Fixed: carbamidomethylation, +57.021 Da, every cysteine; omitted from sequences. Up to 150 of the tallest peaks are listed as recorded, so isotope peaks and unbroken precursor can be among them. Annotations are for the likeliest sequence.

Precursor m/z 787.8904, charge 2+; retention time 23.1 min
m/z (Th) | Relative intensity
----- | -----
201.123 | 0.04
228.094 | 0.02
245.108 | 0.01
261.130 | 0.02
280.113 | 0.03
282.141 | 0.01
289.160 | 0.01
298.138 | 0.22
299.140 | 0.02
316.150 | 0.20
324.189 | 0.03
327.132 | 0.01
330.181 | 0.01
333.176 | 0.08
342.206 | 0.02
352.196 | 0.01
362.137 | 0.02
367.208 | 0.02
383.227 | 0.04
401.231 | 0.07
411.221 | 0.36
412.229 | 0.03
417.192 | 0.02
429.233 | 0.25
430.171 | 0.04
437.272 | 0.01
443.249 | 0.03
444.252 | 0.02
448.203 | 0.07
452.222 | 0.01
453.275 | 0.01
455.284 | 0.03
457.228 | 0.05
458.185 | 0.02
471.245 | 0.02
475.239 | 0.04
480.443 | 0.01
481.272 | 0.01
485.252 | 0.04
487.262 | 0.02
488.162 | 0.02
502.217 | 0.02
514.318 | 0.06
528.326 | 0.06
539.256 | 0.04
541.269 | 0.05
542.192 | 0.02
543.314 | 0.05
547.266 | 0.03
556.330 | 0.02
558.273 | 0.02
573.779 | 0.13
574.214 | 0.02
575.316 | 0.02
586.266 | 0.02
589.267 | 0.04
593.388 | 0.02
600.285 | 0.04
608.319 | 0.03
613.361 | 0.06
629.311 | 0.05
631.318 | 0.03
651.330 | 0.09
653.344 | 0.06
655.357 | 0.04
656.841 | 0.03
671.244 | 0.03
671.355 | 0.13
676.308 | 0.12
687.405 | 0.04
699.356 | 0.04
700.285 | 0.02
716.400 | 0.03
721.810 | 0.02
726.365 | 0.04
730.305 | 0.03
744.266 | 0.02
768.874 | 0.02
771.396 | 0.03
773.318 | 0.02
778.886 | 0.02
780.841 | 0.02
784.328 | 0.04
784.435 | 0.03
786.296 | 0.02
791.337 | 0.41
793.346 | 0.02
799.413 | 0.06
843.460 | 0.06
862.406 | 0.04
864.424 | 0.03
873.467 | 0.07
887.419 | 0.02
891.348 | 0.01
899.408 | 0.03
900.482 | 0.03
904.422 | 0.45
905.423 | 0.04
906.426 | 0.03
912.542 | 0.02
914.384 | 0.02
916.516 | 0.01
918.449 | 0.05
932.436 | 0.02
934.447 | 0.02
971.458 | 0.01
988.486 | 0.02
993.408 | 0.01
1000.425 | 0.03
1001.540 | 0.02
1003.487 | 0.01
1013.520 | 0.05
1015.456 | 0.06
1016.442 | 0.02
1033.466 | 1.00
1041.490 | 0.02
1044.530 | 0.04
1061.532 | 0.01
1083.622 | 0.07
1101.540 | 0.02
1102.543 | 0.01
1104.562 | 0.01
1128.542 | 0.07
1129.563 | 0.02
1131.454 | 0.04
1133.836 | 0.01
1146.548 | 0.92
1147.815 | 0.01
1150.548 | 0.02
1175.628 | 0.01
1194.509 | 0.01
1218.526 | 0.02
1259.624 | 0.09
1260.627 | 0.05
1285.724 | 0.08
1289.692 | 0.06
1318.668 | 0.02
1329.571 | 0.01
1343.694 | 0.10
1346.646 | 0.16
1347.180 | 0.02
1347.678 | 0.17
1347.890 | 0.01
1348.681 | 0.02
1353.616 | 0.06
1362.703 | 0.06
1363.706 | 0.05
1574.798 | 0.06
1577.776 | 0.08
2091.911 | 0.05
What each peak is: 333.176 (y3 +GEK), 448.203 (y4 +D), 547.266 (y5 +V), 676.308 (y6 +E), 791.337 (y7 +D), 904.422 (y8 +I), 1033.466 (y9 +E), 1146.548 (y10 +I), 573.779 (y10^2), 1259.624 (y11 +I), 1346.646 (y12 +S), 316.150 (b3 +DIS), 429.233 (b4 +I), 671.355 (b6 +IE), 784.435 (b7 +I), 773.318 (y7-18), 1015.456 (y9-18), 1016.442 (y9-17), 1128.542 (y10-18), 298.138 (b3-18), 411.221 (b4-18), 653.344 (b6-18), 201.123 (a2), 778.886 (precursor-18^2), 443.249 (internal-SIIE), 457.228 (internal-IDEV), 471.245 (internal-IEID), 299.140 (b3-18+i), 905.423 (y8+i), 906.426 (y8+2i), 1260.627 (y11+i)
Putative peptide: DISIIEIDEVDGEK
Chance of being right: 99%
Other contenders: none
PTMs: none
Calculated mass: 1573.7723 Da
Error: -3.8 ppm
Intensity explained: 58%
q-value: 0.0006
Cleavage: one end was not made by the enzyme
Residues the ladder does not order: D1-I2, G12-K14

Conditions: Cleavage enzyme: trypsin. Tandem mass spectra were obtained on timsTOF Pro.